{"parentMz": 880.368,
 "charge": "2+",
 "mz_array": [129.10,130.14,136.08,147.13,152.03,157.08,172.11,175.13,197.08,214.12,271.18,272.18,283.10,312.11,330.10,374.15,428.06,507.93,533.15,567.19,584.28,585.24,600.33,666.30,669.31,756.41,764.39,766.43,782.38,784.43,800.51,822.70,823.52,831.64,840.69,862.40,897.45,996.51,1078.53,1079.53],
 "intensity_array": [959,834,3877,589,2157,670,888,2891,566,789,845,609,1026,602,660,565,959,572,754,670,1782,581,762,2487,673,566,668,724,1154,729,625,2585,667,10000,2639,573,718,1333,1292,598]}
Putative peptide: RGS(ph)WDSLPDTSSTDR
Reliability: near certain
Modifications: phosphorylation on S3
Elemental formula: C68H107N22O31P
Theoretical neutral mass: 1758.7210 Da
Protein match: Leucine rich adaptor protein 1 (Lurap1, Q9D6I9)
Residues: 124-138
Labelled peaks:
- a1, 129.10
- y1-18, 157.08
- y1, 175.13
- b2-17, 197.08
- b2, 214.12
- b3-98, 283.10
- y3-17, 374.15
- b4, 567.19
- b5-98, 584.28
- b5-98 M+1, 585.24
- y6, 666.30
- y7-17, 764.39
- b7-98, 784.43
- prec-98(2+), 831.64
- b9-98, 996.51
- y10, 1078.53
- y10 M+1, 1079.53

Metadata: This one is from Mus musculus. The peptides were measured on Orbitrap Fusion Lumos. Fragment masses are of low resolution, good to about 0.5 m/z.